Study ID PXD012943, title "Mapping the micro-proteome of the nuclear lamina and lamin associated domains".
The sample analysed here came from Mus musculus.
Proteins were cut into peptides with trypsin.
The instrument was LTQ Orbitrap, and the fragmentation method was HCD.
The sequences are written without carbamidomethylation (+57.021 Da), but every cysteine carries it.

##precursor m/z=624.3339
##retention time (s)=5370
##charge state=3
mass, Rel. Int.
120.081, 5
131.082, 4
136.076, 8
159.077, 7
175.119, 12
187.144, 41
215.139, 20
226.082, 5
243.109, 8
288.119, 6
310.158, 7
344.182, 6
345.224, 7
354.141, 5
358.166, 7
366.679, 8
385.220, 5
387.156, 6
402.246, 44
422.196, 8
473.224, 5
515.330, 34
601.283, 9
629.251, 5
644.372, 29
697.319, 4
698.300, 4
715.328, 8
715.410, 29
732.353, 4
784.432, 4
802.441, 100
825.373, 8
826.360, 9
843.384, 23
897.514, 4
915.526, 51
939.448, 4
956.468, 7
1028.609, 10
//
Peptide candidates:
* TLEEQNQLLSAELGGLR	99%
Formula: C79H135N23O29; Calculated monoisotopic mass: 1869.9796 Da; Explained intensity: 88%; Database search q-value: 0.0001; Protein's organism: Mus musculus; Residues whose order the peaks leave open: T1-L2, G15-L16
Peak annotations:
175.119 y1
345.224 y3
402.246 y4
515.330 y5
644.372 y6
715.410 y7
802.441 y8
915.526 y9
1028.609 y10
215.139 b2
344.182 b3
473.224 b4
601.283 b5
715.328 b6
843.384 b7
956.468 b8
385.220 y4-NH3
784.432 y8-H2O
897.514 y9-H2O
697.319 b6-H2O
698.300 b6-NH3
825.373 b7-H2O
826.360 b7-NH3
939.448 b8-NH3
187.144 a2
131.082 internal SA-CO
159.077 internal SA
243.109 internal QN
288.119 internal SAE